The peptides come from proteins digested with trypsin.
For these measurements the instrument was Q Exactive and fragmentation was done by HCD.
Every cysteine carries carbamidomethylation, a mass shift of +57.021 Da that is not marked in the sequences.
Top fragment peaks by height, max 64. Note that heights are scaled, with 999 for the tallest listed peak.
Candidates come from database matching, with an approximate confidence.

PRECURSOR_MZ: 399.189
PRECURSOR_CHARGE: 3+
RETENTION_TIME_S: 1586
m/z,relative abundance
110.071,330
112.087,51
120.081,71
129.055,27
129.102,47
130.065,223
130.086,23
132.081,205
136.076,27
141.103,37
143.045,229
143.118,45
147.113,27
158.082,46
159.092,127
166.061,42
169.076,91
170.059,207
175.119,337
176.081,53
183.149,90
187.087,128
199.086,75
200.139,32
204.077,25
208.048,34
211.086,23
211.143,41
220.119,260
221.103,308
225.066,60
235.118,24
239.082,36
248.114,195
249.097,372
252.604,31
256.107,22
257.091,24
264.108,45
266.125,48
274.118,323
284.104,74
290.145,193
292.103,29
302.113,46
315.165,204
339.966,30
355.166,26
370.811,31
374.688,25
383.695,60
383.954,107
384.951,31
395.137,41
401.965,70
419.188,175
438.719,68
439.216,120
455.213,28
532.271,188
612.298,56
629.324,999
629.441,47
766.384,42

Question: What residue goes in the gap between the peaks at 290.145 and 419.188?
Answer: It works out to 129.043, which fits glutamate (E) (residue mass 129.043).

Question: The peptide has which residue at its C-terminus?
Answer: Arginine, i.e. R.

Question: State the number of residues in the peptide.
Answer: 9 residues in total.

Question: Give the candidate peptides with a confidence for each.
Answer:
#1 DWQHPLEDR (0.99)

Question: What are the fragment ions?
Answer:
- 110.071: immonium H
- 112.087: immonium R-NH3
- 159.092: immonium W
- 175.119: y1
- 183.149: PL-CO internal
- 211.143: PL internal
- 235.118: HP internal
- 266.125: QH internal
- 274.118: a2
- 284.104: b2-H2O
- 290.145: y2
- 302.113: b2
- 315.165: y5^2
- 374.688: y6-H2O^2
- 383.695: y6^2
- 419.188: y3
- 438.719: y7-H2O^2
- 455.213: PLED internal
- 532.271: y4
- 612.298: y5-NH3
- 629.324: y5
- 766.384: y6

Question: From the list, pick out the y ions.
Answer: y1, y2, y3, y4, y5 and y6.